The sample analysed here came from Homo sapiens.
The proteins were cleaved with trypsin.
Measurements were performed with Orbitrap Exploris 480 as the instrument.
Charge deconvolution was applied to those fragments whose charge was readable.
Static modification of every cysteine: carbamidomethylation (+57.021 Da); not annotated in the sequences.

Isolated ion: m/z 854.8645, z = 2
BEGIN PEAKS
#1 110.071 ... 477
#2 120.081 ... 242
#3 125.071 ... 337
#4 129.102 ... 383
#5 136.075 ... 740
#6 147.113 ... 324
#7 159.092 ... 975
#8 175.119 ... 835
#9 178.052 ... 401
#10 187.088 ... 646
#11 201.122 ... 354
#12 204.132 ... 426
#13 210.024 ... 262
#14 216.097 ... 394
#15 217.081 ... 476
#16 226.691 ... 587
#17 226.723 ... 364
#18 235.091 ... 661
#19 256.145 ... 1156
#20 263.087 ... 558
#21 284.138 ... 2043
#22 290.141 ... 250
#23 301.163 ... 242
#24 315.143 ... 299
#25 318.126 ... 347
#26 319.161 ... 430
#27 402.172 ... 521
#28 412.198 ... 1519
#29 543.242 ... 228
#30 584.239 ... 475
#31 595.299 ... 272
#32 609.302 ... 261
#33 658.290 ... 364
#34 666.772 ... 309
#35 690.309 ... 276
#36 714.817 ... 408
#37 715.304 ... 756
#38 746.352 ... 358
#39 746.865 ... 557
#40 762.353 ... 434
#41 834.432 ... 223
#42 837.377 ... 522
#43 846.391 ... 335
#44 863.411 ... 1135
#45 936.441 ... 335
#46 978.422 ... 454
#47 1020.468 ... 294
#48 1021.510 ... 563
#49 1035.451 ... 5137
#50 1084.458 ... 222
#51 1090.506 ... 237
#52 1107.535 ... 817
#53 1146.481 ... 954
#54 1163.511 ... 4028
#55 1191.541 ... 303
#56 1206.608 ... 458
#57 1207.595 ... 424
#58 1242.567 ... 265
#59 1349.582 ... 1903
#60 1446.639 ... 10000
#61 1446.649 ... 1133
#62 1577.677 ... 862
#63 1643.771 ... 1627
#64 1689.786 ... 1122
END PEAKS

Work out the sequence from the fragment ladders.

For the precursor at m/z 854.8645 in charge state 2+, the neutral mass is 1707.714 Da.

Beginning at water plus a proton (19.018), read the y ions from the C-terminus:
y1 175.119: +156.101 = R
y2 290.141: +115.022 = D
y? 762.353: +472.212 = a stretch of undetermined residues
y? 863.411: +101.058 = T
y? 978.422: +115.011 = D
y? 1035.451: +57.029 = G
y? 1163.511: +128.060 = Q
y? 1349.582: +186.071 = W
y? 1446.639: +97.057 = P
y? 1577.677: +131.038 = M
Spacing between the final y ion and MH+: 131.04 = M

What the steps support is MMPWQGDT<gap 472.212>DR; they leave the rest open.

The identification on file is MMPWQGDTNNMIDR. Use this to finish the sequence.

NNMI accounts for the 472.212 gap (calc. 472.210).
The whole peptide comes to 1707.717 Da, against 1707.714 measured.

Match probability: 99%
Interpreted peaks: W immonium = 159.092 | y1 = 175.119 | int(TN) = 216.097 | int(DT) = 217.081 | a2 = 235.091 | int(PW-28) = 256.145 | b2 = 263.087 | int(PW) = 284.138 | y2 = 290.141 | int(WQ) = 315.143 | int(PWQ) = 412.198 | y11-17^2 = 666.772 | y12-18^2 = 714.817 | y12-17^2 = 715.304 | y6 = 762.353 | y7 = 863.411 | y8 = 978.422 | y9 = 1035.451 | y10-17 = 1146.481 | y10 = 1163.511 | y11 = 1349.582 | y12 = 1446.639 | y13 = 1577.677